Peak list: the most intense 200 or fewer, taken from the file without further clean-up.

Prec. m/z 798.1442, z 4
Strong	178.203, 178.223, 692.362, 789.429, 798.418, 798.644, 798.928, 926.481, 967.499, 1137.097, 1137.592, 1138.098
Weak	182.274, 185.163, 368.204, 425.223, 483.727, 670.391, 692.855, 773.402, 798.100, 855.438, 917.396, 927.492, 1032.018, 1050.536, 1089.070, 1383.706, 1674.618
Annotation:
ion	m/z
y12++	773.40
y16++	967.50
y17++	1032.02
y19++	1137.10
b8+	917.40
y19++ M+1	1137.59
y19++ M+2	1138.10
Possible peptides:
1) VAHSFNC[Carbamidomethyl]TPIEGMLSHQLK[GG]QHVIDGEK - 0.45
2) VAHSFNC[Carbamidomethyl]TPIEGMLSHQLKQHVIDGEK[GG] - 0.15
Neutral mass: 3188.548 Da

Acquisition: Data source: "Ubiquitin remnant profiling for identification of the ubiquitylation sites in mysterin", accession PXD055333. Derived from Homo sapiens. Experimental condition: strain: HEK293T; material: cells; genotype: mysterin RING finger mutant (H4014N) overexpression; extract: K-ε-GG ubiquitin remnant peptide enrichment. Proteolytic enzyme: trypsin. Instrument: Orbitrap Fusion Lumos, HCD.